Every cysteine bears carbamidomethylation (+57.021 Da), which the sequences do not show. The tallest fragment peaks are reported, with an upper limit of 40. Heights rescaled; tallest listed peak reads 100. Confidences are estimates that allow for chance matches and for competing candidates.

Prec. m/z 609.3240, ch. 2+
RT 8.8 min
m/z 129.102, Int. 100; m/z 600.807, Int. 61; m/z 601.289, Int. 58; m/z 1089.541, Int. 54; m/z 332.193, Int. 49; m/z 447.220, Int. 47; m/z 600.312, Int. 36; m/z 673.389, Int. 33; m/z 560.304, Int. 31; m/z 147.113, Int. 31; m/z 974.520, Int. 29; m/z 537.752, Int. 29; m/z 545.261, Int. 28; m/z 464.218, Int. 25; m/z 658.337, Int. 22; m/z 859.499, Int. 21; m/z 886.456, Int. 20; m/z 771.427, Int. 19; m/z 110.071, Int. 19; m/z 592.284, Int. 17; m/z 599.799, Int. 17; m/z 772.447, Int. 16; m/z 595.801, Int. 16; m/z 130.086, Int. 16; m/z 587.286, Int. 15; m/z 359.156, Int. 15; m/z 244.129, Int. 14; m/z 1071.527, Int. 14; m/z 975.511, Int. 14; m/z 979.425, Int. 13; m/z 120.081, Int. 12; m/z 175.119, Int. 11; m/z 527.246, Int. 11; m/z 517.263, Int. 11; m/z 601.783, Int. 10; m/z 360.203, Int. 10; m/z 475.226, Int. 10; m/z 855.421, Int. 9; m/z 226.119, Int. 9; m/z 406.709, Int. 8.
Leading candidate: KDDSVIIN[+0.9840]GQK (confidence 0.99)
Modified residues: deamidation on N8
Formula: C51H88N14O20
Theoretical neutral mass: 1216.6299 Da
Cleavages seen: 9 of 10
Measured neutral mass: 1216.633 Da
Order taken from the database: G9-Q10
Fragment matches: y1-H2O = 129.102 | precursor-NH3(2+) = 600.807 | y10 = 1089.541 | y3 = 332.193 | y4 = 447.220 | precursor-H2O(2+) = 600.312 | y6 = 673.389 | y5 = 560.304 | y1 = 147.113 | y9 = 974.520 | b5 = 545.261 | b6 = 658.337 | y8 = 859.499 | b8 = 886.456 | b7 = 771.427 | y7 = 772.447 | y1-NH3 = 130.086 | b3 = 359.156 | b2 = 244.129 | b10 = 1071.527 | b5-H2O = 527.246 | a5 = 517.263 | b2-H2O = 226.119

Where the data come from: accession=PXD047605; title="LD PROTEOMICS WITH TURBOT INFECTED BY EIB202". This sample is of Scophthalmus maximus origin. Turbot were injected intraperitoneally with PBS, live Edwardsiella piscicida EIB202, or inactivated EIB202 to test how immune stimulation changes the liver lipid droplet proteome. Liver lipid droplets were isolated 48 hours after injection and analysed by label-free quantitative proteomics. Recorded for this sample: material: liver lipid droplets; time: 48 hours post-injection; treatment: PBS injection (control). enzyme=trypsin. The mass spectrometer used was Q Exactive HF, with HCD as the fragmentation method.